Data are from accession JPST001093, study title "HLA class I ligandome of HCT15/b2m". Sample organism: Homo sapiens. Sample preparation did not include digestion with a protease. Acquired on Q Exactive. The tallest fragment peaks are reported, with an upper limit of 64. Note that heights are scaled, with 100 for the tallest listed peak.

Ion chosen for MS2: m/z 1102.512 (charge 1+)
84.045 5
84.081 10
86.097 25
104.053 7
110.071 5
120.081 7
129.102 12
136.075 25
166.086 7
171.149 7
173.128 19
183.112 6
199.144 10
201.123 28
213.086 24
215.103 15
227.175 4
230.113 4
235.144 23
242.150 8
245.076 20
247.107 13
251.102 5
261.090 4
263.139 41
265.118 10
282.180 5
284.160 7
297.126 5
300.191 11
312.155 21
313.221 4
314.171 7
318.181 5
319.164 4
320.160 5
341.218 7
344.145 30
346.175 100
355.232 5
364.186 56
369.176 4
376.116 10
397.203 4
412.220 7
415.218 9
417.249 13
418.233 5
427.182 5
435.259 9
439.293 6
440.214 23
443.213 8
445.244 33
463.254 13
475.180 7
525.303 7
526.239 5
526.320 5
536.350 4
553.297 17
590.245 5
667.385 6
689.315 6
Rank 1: VYTVVDEMF - confident
Modifications: none | Elemental formula: C51H75N9O16S | Share of listed intensity explained: 37% | Backbone bonds with an ion: 5 of 8 | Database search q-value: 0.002 | Protein's organism: Homo sapiens | Residues the ladder does not order: V1-Y2, V5-E7
Assignments:
166.086 y(1)
297.126 y(2)
263.139 b(2)
364.186 b(3)
463.254 b(4)
445.244 b(4)-H2O
235.144 a(2)
435.259 a(4)
282.180 internal-TVV-H2O
300.191 internal-TVV
314.171 internal-VVD
344.145 internal-VDE
376.116 internal-DEM
415.218 internal-TVVD
443.213 internal-VVDE
84.045 imm(E-H2O)
104.053 imm(M)
120.081 imm(F)
136.075 imm(Y)